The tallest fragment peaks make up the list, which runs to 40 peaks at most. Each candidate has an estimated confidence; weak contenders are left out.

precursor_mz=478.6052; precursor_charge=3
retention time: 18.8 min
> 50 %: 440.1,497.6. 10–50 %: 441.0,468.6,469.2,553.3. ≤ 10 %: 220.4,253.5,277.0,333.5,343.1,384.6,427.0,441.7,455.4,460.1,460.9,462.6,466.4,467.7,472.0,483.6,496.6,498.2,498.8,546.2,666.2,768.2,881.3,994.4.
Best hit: DSHGRVAIVVGAPR
Confidence: 25%
What each peak is:
277.0: b5++
343.1: y3
440.1: y13+++
468.6: b9++
553.3: b5
881.3: y9

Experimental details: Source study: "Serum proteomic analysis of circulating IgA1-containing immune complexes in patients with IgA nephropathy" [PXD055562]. The specimen is from Homo sapiens. The study asks which serum proteins travel with IgA1 in circulating immune complexes in IgA nephropathy. Serum IgA1 from patients and healthy controls was purified and separated by size exclusion chromatography into three molecular forms: immune complexes, polymeric IgA1 and monomeric IgA1. Each form was proteolytically digested and its proteome profiled by LC-MS. Cleaved with trypsin. Instrument for these spectra: LTQ Orbitrap Velos. MS2 resolution: low (0.5 m/z tolerance).